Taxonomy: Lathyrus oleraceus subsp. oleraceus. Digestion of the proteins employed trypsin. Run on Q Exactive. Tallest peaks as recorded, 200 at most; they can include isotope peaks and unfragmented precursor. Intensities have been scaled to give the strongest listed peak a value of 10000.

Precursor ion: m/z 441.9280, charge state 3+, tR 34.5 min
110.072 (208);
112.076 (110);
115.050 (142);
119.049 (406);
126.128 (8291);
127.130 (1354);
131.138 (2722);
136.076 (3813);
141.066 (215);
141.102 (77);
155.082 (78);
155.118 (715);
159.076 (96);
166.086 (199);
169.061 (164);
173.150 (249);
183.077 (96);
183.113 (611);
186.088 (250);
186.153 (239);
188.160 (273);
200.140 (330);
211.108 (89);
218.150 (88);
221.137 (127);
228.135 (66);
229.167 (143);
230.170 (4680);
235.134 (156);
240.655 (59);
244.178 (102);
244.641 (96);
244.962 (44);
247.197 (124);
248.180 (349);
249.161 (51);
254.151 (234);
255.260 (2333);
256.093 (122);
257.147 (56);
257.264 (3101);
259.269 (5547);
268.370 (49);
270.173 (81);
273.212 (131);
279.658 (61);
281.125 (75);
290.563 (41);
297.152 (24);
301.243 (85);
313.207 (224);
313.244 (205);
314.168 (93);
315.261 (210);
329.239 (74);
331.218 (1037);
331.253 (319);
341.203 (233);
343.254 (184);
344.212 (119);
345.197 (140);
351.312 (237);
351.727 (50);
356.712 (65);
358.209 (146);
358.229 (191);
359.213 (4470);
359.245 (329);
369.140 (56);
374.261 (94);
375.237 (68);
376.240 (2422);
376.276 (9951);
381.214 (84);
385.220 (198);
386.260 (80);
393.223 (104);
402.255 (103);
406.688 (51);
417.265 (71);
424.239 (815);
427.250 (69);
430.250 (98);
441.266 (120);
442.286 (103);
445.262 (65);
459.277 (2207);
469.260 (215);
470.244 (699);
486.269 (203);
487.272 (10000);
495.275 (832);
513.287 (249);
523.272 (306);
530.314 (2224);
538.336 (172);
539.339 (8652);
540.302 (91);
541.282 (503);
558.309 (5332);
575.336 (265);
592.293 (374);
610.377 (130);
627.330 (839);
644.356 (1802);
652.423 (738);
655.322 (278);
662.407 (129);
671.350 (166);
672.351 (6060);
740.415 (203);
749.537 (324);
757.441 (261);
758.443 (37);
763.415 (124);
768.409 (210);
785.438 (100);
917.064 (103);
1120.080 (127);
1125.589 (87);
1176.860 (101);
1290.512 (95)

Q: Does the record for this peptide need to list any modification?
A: Yes, the peptide bears a TMT 6/10/11-plex tag on the N-terminus and a TMT 6/10/11-plex tag on K7.

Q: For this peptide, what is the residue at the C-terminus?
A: K = lysine.

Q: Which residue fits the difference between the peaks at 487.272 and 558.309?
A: Gap: 71.037 | Match: alanine (A) | Residue mass: 71.037

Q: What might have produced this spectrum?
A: (+229.16)-EQANIYK(+229.16)
Certainty: secure

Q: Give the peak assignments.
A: 126.128 tag reporter, 127.130 tag reporter, 131.138 tag reporter, 136.076 Imm-Y, 186.088 AN internal, 200.140 NI-CO internal, 228.135 NI internal, 230.170 tag ion, 270.173 y2²⁺, 331.218 a1, 359.213 b1, 359.245 y1-NH3, 376.276 y1, 459.277 a2, 469.260 b2-H2O, 470.244 b2-NH3, 487.272 b2, 530.314 a3, 539.339 y2, 540.302 b3-H2O, 541.282 b3-NH3, 558.309 b3, 644.356 a4, 652.423 y3, 655.322 b4-NH3, 672.351 b4, 757.441 a5, 758.443 a5+i, 768.409 b5-NH3, 785.438 b5

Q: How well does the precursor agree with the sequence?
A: The theoretical value, m/z 441.9273, yields a relative error of +1.6 ppm.

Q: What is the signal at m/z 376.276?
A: The ion at m/z 376.276 is y1, corresponding to the last residue (K), charge 1+.

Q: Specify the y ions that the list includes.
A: y1, y2 and y3.

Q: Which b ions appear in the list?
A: b1, b2, b3, b4 and b5.